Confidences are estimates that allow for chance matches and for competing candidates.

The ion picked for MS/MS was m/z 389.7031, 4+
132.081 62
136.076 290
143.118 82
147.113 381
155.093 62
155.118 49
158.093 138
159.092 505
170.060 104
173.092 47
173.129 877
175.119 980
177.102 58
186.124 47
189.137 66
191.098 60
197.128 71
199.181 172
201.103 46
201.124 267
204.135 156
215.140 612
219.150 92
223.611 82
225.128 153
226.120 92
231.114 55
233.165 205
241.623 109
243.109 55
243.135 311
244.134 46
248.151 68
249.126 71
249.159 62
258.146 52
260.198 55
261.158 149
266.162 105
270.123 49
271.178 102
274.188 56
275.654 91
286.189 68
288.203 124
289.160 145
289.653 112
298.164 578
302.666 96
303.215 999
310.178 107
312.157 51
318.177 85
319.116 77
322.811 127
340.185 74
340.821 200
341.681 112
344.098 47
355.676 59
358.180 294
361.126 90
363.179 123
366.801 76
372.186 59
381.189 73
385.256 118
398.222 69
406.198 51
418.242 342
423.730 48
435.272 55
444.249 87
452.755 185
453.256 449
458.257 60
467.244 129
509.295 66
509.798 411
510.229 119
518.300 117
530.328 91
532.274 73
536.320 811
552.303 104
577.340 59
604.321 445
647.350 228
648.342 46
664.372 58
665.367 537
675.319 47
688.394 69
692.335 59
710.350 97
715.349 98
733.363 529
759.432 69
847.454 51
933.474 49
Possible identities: {"HKDELSLEWDKR": "secure"}
Modified residues: none
Calculated mass: 1554.7791 Da
Precursor error: +2.7 ppm
Cleavages seen: 10 of 11
Neutral mass: 1554.783 Da
Residues the ladder does not order: H1-K2
Labelled peaks:
158.093 y1-17
159.092 immonium W
175.119 y1
191.098 b3^2
248.151 b2-18
266.162 b2
286.189 y2-17
302.666 y4^2
303.215 y2
355.676 b6^2
358.180 y5-18^2
363.179 b3-18
381.189 b3
418.242 y3
423.730 y6^2
467.244 y7^2
510.229 b4
604.321 y4
692.335 b6-18
710.350 b6
715.349 y5-18
733.363 y5
933.474 y7

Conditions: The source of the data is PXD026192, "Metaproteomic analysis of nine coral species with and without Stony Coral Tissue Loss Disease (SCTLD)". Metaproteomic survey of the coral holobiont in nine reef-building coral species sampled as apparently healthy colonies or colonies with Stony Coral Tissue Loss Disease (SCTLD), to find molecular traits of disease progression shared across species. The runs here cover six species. The peptides result from digestion with trypsin. Spectrometer: Orbitrap Fusion Lumos.